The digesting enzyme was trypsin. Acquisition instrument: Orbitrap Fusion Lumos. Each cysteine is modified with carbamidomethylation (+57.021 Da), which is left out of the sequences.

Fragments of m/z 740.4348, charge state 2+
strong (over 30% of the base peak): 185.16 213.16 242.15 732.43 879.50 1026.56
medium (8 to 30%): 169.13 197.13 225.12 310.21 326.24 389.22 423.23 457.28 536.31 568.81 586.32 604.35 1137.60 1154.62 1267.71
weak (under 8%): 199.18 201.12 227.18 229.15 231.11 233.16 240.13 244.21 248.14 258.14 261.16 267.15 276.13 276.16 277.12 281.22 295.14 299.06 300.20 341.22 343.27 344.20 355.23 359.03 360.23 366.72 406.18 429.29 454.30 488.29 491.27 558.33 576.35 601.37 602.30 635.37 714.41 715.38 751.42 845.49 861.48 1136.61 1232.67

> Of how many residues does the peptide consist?
The peptide has 12 residues.

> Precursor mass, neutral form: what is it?
1478.855 Da, found by subtracting 1.00728 from the m/z and multiplying the difference by 2.

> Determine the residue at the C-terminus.
K = lysine.

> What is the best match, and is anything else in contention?
VILQFFPVLFEK
ID confidence: high, 99%

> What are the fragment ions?
276.16 = y2, 423.23 = y3, 536.31 = y4, 635.37 = y5, 732.43 = y6, 366.72 = y6^2, 879.50 = y7, 1026.56 = y8, 1154.62 = y9, 1267.71 = y10, 213.16 = b2, 326.24 = b3, 454.30 = b4, 601.37 = b5, 845.49 = b7, 258.14 = y2-H2O, 714.41 = y6-H2O, 861.48 = y7-H2O, 1136.61 = y9-H2O, 1137.60 = y9-NH3, 568.81 = y9-H2O^2, 185.16 = a2, 169.13 = internal-PV-CO, 197.13 = internal-PV, 199.18 = internal-IL-CO, 227.18 = internal-IL, 233.16 = internal-LF-CO, 242.15 = internal-LQ, 248.14 = internal-QF-CO, 261.16 = internal-LF, 267.15 = internal-FF-CO, 276.13 = internal-QF, 277.12 = internal-FE, 295.14 = internal-FF, 310.21 = internal-PVL, 344.20 = internal-FPV, 355.23 = internal-ILQ, 360.23 = internal-VLF, 389.22 = internal-LQF, 457.28 = internal-FPVL, 491.27 = internal-FFPV, 586.32 = internal-PVLFE